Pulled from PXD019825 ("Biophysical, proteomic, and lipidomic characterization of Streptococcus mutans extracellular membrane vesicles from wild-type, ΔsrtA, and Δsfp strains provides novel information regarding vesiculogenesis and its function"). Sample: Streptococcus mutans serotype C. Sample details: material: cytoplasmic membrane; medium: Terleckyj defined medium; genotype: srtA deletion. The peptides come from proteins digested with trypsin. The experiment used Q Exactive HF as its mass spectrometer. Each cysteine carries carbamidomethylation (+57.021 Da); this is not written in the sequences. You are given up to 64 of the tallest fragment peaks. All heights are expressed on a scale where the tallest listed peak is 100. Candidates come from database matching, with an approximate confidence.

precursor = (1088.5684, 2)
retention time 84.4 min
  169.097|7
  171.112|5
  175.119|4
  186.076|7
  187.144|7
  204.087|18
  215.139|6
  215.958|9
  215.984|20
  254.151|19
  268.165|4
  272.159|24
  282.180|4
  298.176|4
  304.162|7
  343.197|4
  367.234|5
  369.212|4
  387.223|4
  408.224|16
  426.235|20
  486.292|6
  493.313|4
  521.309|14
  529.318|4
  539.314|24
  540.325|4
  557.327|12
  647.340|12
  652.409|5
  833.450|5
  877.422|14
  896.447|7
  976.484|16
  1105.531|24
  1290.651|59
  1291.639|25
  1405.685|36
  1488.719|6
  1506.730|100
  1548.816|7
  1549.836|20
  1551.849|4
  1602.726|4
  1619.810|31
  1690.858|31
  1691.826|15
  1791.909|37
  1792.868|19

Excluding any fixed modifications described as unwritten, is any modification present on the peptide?
No, none.

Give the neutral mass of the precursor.
From (m/z − 1.00728) × 2 we get 2175.122 Da.

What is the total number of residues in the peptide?
Length: 20 residues.

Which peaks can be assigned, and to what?
171.112  b_2
175.119  y_1
187.144  internal-LT-CO
215.139  internal-LT
254.151  b_3-H2O
272.159  b_3
304.162  y_2
367.234  b_4-H2O
387.223  internal-TITA
486.292  b_5
539.314  b_6-H2O
557.327  b_6
647.340  y_5
652.409  b_7-H2O
877.422  y_7
896.447  y_16²⁺
976.484  y_8
1105.531  y_9
1290.651  y_11
1405.685  y_12
1488.719  y_13-H2O
1506.730  y_13
1619.810  y_14
1690.858  y_15
1791.909  y_16

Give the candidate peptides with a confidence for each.
1) GLTITAITDGKEVTETLEER (0.99)

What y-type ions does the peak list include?
y1, y2, y5, y7, y8, y9, y11, y12, y13, y14, y15 and y16.

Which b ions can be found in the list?
b2, b3, b5 and b6.

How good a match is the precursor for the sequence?
m/z calculated: 1088.5708. Resulting error: -2.2 ppm.

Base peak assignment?
At m/z 1506.730 the ion is y_13, which denotes the last 13 residues (TDGKEVTETLEER), charge 1+.